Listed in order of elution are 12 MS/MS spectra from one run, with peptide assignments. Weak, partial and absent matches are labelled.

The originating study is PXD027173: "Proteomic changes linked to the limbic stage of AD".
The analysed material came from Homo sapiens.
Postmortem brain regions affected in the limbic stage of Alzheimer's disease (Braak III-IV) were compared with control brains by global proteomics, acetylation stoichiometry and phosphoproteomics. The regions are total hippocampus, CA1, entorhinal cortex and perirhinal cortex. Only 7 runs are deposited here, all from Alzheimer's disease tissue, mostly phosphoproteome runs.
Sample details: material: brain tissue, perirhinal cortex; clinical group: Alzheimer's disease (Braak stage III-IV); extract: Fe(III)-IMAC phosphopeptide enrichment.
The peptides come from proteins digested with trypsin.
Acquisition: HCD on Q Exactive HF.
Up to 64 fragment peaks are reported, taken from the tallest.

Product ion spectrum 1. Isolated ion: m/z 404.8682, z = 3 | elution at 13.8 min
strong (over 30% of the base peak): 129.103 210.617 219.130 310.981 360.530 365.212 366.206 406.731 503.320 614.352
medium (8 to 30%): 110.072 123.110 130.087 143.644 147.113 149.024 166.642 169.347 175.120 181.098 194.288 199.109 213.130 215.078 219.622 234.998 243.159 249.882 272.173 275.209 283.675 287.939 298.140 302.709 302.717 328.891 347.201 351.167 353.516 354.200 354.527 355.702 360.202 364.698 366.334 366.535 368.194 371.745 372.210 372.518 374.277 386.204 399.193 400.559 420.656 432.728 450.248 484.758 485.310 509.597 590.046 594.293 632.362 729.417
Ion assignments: 129.103: y1-H2O, 406.731: y7-H3PO4 2+, 365.212: y6 2+, 503.320: y4, 614.352: y5-H2O, 147.113: y1, 275.209: y2, 130.087: y1-NH3, 386.204: b4-H3PO4, 632.362: y5, 199.109: b2-NH3, 374.277: y3, 485.310: y4-H2O, 243.159: y4-H2O 2+, 399.193: prec-NH3 3+, 372.210: prec-H3PO4 3+, 484.758: b9-H3PO4 2+, 729.417: y6, 450.248: y8-H3PO4 2+
Assignment: KSST[+79.9663]PEEVKK
Reliability: high, 85%
Competing matches: KSS[+79.9663]TPEEVKK, very low, 10%
Molecular formula: C48H86N13O21P; Taxon: Homo sapiens; Residues the ladder does not order: K1-T4

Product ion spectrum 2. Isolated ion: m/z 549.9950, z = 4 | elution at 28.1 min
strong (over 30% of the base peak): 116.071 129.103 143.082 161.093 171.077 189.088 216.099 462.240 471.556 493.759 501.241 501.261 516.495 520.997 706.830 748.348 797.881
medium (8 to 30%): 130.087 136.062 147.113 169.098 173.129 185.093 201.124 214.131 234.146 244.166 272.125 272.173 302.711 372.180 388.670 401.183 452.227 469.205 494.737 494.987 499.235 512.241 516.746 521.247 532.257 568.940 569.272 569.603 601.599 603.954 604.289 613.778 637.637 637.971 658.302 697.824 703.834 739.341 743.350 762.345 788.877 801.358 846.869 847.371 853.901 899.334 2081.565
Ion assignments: 161.093: a2, 706.830: y13 2+, 189.088: b2, 748.348: y14-H3PO4 2+, 797.881: y15-H3PO4 2+, 129.103: y1-H2O, 216.099: SQ internal, 171.077: b2-H2O, 471.556: y13 3+, 462.240: y4, 272.125: b3-H2O, 372.180: y7 2+, 658.302: y12 2+, 613.778: y11-H2O 2+, 234.146: y2, 847.371: y15 2+ iso1, 697.824: y13-H2O 2+, 147.113: y1, 743.350: y7, 130.087: y1-NH3, 185.093: SP internal, 846.869: y15 2+, 169.098: PA internal
Assignment: STTSQVT[+79.9663]PAEEKDGHSPMSK
Reliability: high, 90%
Molecular formula: C86H142N25O38PS; Taxon: Homo sapiens; Residues the ladder does not order: S1-T2, T3-Q5, V6-T7, A9-D13, G14-S16, P17-M18

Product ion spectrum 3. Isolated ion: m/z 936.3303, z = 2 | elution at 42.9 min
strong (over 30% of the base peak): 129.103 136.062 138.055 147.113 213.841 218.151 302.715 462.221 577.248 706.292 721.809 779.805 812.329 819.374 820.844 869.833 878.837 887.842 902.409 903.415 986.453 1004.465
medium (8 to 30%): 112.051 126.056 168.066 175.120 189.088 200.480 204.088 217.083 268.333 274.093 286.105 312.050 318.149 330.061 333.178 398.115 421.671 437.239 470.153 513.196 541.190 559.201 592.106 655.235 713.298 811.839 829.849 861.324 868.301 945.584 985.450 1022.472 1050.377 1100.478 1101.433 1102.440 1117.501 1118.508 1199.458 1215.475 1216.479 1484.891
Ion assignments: 706.292: y6, 218.151: y2, 129.103: y1-H2O, 577.248: y5, 462.221: y4, 147.113: y1, 819.374: y7, 902.409: y8-H3PO4, 286.105: b3-H3PO4, 333.178: y3, 189.088: a2, 1118.508: y10-H3PO4 iso1, 1102.440: y9 iso1, 217.083: b2, 559.201: b6-H3PO4, 1101.433: y9, 1117.501: y10-H3PO4, 1215.475: y10
Assignment: ESS[+79.9663]DSANTT[+79.9663]IEDEDAK
Reliability: very low, 30%
Competing matches: ESSDS[+79.9663]ANTT[+79.9663]IEDEDAK, very low, 30%; ESS[+79.9663]DSANT[+79.9663]TIEDEDAK, very low, 15%; ESSDS[+79.9663]ANT[+79.9663]TIEDEDAK, very low, 15%
Taxon: Homo sapiens

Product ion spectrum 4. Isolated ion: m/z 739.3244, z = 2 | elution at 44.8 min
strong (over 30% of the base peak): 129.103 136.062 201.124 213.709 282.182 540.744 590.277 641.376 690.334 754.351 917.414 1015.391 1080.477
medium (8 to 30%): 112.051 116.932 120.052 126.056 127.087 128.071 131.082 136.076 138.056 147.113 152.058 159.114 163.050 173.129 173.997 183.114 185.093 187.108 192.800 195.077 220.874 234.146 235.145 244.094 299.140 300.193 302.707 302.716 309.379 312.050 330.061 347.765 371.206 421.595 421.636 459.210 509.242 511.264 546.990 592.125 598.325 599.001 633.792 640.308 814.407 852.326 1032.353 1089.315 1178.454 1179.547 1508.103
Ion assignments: 1080.477: y9-H3PO4, 917.414: y8-H3PO4, 282.182: b3-H2O, 540.744: y9-H3PO4 2+, 754.351: y7-H3PO4, 201.124: b2, 690.334: prec-H3PO4 2+, 129.103: y1-H2O, 590.277: y10-H3PO4 2+, 1015.391: y8, 1178.454: y9, 187.108: SV internal, 852.326: y7, 136.076: Imm-Y, 300.193: b3, 183.114: b2-H2O, 1179.547: y10-H3PO4, 633.792: y11-H3PO4 2+, 173.129: a2, 159.114: SV-CO internal, 147.113: y1, 371.206: y3, 511.264: y5-H3PO4, 640.308: y6-H3PO4, 459.210: y8-H3PO4 2+, 244.094: NE internal
Assignment: ISVYYNEAS[+79.9663]SHK
Reliability: high, 95%
Molecular formula: C62H93N16O24P; Taxon: Homo sapiens; Residues the ladder does not order: I1-S2, N6-S9, S10-H11

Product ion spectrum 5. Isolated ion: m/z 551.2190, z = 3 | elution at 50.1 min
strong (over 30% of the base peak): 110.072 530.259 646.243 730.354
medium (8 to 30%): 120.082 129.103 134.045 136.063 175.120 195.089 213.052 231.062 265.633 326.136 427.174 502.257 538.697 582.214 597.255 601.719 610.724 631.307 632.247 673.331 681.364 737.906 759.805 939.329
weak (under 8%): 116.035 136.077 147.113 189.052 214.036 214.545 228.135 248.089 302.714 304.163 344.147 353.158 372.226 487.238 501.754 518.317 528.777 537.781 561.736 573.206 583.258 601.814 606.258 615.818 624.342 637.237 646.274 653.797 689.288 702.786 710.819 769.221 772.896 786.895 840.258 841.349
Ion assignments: 646.243: b12 2+, 110.072: Imm-H, 610.724: b11 2+, 601.719: b11-H2O 2+, 134.045: y1, 597.255: b12-H3PO4 2+, 231.062: y2-NH3, 538.697: b9 2+, 582.214: b10 2+, 939.329: b8, 195.089: b2, 759.805: b14 2+, 427.174: b4-H3PO4, 248.089: y2, 561.736: b11-H3PO4 2+, 637.237: b12-H2O 2+, 353.158: HSGA internal, 344.147: y3-NH3, 710.819: b14-H3PO4 2+, 653.797: b13-H3PO4 2+, 702.786: b13 2+, 136.077: Imm-Y, 116.035: y1-H2O, 573.206: b10-H2O 2+, 840.258: b7, 769.221: b6, 841.349: b8-H3PO4, 228.135: LN internal
Assignment: HGS[+79.9663]YEDAVHSGALND
Reliability: very high, 99%
Molecular formula: C65H95N20O29P; Taxon: Homo sapiens; Residues the ladder does not order: H1-G2, S3-D6

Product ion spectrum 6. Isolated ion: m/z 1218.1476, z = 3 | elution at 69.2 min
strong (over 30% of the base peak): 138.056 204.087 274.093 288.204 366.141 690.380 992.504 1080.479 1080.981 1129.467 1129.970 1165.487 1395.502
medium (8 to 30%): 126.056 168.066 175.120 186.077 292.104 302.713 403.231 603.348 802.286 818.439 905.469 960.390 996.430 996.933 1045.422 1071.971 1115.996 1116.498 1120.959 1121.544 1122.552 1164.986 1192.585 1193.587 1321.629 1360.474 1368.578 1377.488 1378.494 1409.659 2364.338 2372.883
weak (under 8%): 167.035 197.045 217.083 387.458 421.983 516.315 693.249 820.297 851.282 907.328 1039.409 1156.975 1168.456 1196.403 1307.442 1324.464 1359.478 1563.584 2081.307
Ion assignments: 1129.970: y24 2+ iso1, 1080.981: y24-H3PO4 2+ iso1, 992.504: y9, 1080.479: y24-H3PO4 2+, 288.204: y2, 1129.467: y24 2+, 1165.487: y25 2+ iso1, 690.380: y6, 1395.502: b13, 1193.587: y11 iso1, 1192.585: y11, 403.231: y3, 1378.494: b13-H2O iso1, 1164.986: y25 2+, 905.469: y8, 175.120: y1, 1121.544: y10, 996.933: y22-H3PO4 2+ iso1, 1377.488: b13-H2O, 603.348: y5, 1120.959: y24-NH3 2+, 818.439: y7, 1321.629: y12, 802.286: b8-H2O, 996.430: y22-H3PO4 2+, 1045.422: y22 2+, 1115.996: y25-H3PO4 2+, 1307.442: b12-NH3, 217.083: b2, 1563.584: b15, 516.315: y4, 1324.464: b12, 820.297: b8, 907.328: b9, 1196.403: b11
Assignment: SEEDSGSQSC[+57.0215]EQAPAGGGGGGGSDS[+79.9663]EAESSQSSLDLR
Reliability: low, 55%
Competing matches: SEEDSGSQSC[+57.0215]EQAPAGGGGGGGS[+79.9663]DSEAESSQSSLDLR, low, 40%
Taxon: Homo sapiens

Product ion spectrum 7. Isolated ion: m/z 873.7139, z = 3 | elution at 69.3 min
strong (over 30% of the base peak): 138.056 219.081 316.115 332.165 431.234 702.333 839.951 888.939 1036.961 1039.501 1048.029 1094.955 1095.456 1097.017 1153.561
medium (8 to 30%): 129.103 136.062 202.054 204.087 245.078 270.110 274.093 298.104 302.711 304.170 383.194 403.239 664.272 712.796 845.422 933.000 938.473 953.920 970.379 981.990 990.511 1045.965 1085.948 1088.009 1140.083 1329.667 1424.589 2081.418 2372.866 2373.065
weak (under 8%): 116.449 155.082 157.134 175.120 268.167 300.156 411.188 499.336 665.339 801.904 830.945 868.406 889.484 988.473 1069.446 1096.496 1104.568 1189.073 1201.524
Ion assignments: 332.165: b3, 219.081: b2, 1095.456: y19 2+ iso1, 702.333: y6, 1094.955: y19 2+, 431.234: b4, 403.239: a4, 1045.965: y19-H3PO4 2+, 1085.948: y19-H2O 2+, 129.103: y1-H2O, 953.920: y17-H3PO4 2+, 304.170: a3, 712.796: y12 2+, 1424.589: y12, 970.379: y8, 664.272: y11 2+, 268.167: b3-CH4SO, 155.082: b2-CH4SO, 1069.446: y9
Assignment: AM[+15.9949]IVPSS[+79.9663]PSKTPEEVS[+79.9663]TPAEEEK
Reliability: very low, 30%
Competing matches: AM[+15.9949]IVPSS[+79.9663]PSKTPEEVST[+79.9663]PAEEEK, very low, 25%; AM[+15.9949]IVPSSPSKT[+79.9663]PEEVS[+79.9663]TPAEEEK, very low, 10%; AM[+15.9949]IVPSSPSKT[+79.9663]PEEVST[+79.9663]PAEEEK, very low, 10%; another sequence or form, very low, 25%

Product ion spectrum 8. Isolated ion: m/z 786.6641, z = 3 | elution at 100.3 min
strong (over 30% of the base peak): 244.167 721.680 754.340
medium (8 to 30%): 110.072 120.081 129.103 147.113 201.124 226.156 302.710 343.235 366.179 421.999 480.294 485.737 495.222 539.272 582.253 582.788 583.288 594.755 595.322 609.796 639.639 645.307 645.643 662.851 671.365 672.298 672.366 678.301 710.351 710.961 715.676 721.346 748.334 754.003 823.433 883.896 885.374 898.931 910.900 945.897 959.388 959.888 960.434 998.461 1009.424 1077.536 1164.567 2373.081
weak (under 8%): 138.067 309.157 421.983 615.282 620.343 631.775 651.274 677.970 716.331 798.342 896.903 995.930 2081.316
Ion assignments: 244.167: y2, 366.179: b3, 710.351: y6, 110.072: Imm-H, 495.222: b4, 539.272: y10-H3PO4 2+, 201.124: a2, 754.003: prec-H3PO4 3+, 823.433: y7, 129.103: y1-H2O, 147.113: y1, 959.888: b17-H3PO4 2+ iso1, 226.156: y2-H2O, 595.322: y5, 583.288: y11-H3PO4 2+ iso1, 885.374: b8-H3PO4, 998.461: b9-H3PO4, 120.081: Imm-F, 582.788: y11-H3PO4 2+, 959.388: b17-H3PO4 2+, 480.294: y4, 582.253: b5, 1077.536: y10-H3PO4, 1164.567: y11-H3PO4, 343.235: y3, 798.342: b7-H3PO4, 631.775: y11 2+, 651.274: b6-H3PO4
Assignment: DLHESS[+79.9663]FSLSGS[+79.9663]QIDDHVPK
Reliability: moderate, 65%
Competing matches: DLHESSFS[+79.9663]LSGS[+79.9663]QIDDHVPK, very low, 30%
Taxon: Homo sapiens

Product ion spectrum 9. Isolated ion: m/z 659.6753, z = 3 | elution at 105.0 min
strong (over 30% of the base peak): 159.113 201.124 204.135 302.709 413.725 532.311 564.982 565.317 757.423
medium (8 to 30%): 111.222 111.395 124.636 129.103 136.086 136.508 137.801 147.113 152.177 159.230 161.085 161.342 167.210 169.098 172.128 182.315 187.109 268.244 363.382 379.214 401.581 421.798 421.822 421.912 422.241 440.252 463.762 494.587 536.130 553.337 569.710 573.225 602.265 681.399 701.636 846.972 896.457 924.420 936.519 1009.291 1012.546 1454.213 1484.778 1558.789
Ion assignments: 159.113: a2, 413.725: y8-H3PO4 2+, 204.135: y2, 532.311: y5, 757.423: y7, 147.113: y1, 846.972: y17-H3PO4 2+, 553.337: PAGLTL internal, 1012.546: y10-H3PO4, 924.420: y8, 379.214: y7 2+, 129.103: y1-H2O, 169.098: b2-H2O, 187.109: b2, 440.252: PAGLT internal, 936.519: b10-H2O
Assignment: SVPAGLTLQSVS[+79.9663]PQSLQGK
Reliability: high, 90%
Molecular formula: C82H142N23O31P; Taxon: Homo sapiens; Residues the ladder does not order: S1-V2, P3-V11, P13-Q14, S15-Q17

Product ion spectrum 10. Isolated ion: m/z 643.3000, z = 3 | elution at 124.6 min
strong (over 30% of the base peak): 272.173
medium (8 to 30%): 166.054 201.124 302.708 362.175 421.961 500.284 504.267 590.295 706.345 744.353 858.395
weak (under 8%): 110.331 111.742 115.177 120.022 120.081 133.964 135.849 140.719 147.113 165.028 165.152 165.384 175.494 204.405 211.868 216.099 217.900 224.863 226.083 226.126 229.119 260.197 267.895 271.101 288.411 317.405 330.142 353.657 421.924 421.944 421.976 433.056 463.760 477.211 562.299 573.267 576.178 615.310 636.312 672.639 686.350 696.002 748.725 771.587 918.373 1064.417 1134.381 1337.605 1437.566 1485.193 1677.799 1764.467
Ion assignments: 272.173: y2, 201.124: b2, 590.295: b5, 858.395: y7, 744.353: y6, 500.284: y4, 330.142: SQN internal, 615.310: y5, 477.211: SQNF internal, 562.299: a5, 573.267: b5-NH3, 120.081: Imm-F, 686.350: b6-NH3
Assignment: ISQNFLSS[+79.9663]INEDIDPR
Reliability: low, 50%
Competing matches: ISQNFLS[+79.9663]SINEDIDPR, low, 40%
Taxon: Homo sapiens

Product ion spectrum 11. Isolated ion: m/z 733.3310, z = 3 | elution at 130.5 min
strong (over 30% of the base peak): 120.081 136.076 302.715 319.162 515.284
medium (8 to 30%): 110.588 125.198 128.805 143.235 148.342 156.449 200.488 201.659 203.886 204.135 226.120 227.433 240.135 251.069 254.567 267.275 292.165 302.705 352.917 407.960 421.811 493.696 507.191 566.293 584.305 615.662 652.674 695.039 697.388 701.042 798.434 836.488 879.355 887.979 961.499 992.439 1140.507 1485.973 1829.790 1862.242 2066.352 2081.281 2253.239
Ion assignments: 120.081: Imm-F, 136.076: Imm-Y, 515.284: y5, 319.162: y3, 992.439: b8, 798.434: y8-H3PO4, 697.388: y7-H3PO4, 226.120: b2-H2O, 204.135: y2, 584.305: y6-H3PO4, 879.355: b7, 961.499: y9-H3PO4, 507.191: PMYD internal
Assignment: DKPMYDEIFYTLS[+79.9663]PVDGK
Reliability: very high, 99%
Molecular formula: C97H145N20O34PS; Taxon: Homo sapiens; Residues the ladder does not order: D1-E7, F9-S13, P14-V15, G17-K18

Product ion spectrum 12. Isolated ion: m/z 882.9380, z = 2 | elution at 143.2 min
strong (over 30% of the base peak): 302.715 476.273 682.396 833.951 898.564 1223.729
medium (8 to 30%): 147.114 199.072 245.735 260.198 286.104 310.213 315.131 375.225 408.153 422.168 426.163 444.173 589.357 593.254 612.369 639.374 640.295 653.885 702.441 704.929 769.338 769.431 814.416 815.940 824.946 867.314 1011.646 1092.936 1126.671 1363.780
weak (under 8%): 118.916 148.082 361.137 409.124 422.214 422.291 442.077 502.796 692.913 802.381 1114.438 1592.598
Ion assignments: 898.564: y8, 1223.729: y11, 833.951: prec-H3PO4 2+, 476.273: y4, 682.396: y13-H3PO4 2+, 444.173: b5-H3PO4, 589.357: y5, 769.338: b8-H3PO4, 702.441: y6, 260.198: y2, 1011.646: y9, 653.885: y12-H3PO4 2+, 286.104: b3-H2O, 375.225: y3, 1126.671: y10, 769.431: y15-H3PO4 2+, 310.213: LPV internal, 1363.780: y13-H3PO4, 639.374: PVLLTD internal, 612.369: y11 2+, 867.314: b8, 147.114: y1, 199.072: b2-H2O, 361.137: b4
Assignment: [+42.0106]-SSSGT[+79.9663]PDLPVLLTDLK
Reliability: very high, 98%
Molecular formula: C74H126N17O30P; Taxon: Homo sapiens; Residues the ladder does not order: S1-G4, P9-V10